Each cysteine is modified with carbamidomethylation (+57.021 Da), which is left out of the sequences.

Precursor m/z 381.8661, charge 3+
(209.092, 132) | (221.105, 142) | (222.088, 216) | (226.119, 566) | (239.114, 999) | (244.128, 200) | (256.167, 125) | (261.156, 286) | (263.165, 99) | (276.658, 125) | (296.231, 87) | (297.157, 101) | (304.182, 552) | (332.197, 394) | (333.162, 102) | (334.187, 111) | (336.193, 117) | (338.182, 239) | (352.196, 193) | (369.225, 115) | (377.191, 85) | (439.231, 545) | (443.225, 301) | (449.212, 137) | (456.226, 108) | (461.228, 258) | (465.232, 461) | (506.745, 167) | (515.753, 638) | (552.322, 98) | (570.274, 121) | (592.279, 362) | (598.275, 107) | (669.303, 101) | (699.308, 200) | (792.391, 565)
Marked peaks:
m/z 261.156: y2
m/z 332.197: y3
m/z 461.228: y4
m/z 592.279: y5
m/z 792.391: y6
m/z 465.232: y7++
m/z 515.753: y8++
m/z 352.196: b3
m/z 552.322: b4
m/z 276.658: b4++
m/z 244.128: y2-NH3
m/z 443.225: y4-H2O
m/z 456.226: y7-H2O++
m/z 506.745: y8-H2O++
m/z 334.187: b3-H2O
m/z 221.105: int(TH-H2O)
m/z 239.114: int(TH)
m/z 338.182: int(HK[Lactyl])
m/z 439.231: int(THK[Lactyl])
m/z 570.274: int(THK[Lactyl]M)
Candidate: LTHK[Lactyl]MEANK (prob. 75%)
Measured neutral mass: 1142.576 Da

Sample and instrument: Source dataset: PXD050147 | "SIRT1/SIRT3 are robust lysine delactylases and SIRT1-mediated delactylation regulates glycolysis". The material is from Homo sapiens. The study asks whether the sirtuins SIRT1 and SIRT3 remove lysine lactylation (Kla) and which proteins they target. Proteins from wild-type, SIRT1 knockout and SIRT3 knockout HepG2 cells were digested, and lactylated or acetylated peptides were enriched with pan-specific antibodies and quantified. Proteolytic enzyme: trypsin. Acquired on Q Exactive HF with HCD.